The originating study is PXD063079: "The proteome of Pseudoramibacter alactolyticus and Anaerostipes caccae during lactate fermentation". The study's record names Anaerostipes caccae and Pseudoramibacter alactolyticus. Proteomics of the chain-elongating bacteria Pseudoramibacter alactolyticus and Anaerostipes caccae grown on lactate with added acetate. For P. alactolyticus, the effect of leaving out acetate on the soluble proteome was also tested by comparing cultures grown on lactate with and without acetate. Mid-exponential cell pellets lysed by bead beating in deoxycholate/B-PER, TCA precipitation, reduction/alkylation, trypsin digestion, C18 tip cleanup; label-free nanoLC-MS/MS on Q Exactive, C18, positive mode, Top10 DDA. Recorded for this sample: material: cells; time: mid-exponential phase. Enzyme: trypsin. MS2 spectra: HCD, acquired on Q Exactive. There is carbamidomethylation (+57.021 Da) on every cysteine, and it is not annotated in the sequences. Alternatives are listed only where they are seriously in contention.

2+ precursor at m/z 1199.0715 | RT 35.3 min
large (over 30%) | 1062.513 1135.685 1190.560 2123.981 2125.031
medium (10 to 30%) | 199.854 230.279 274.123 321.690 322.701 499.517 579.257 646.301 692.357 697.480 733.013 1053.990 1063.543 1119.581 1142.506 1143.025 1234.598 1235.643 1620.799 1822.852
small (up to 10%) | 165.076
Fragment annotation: 579.26 y5 | 1119.58 y10 | 1234.60 y11 | 1620.80 y14 | 1822.85 y16 | 2123.98 y19 | 1062.51 y19²⁺ | 1142.51 y20²⁺ | 274.12 b2 | 646.30 b6 | 1053.99 y19-NH3²⁺ | 1190.56 prec-NH3²⁺
Interpretation: ICPFGAMEEKDGKLEINSACK, 0.90
Mods: only the fixed ones
Calculated mass: 2396.1174 Da
Protein match: Electron transfer flavoprotein FAD-binding domain protein (etfA, B0MCR0)
Measured neutral mass: 2396.128 Da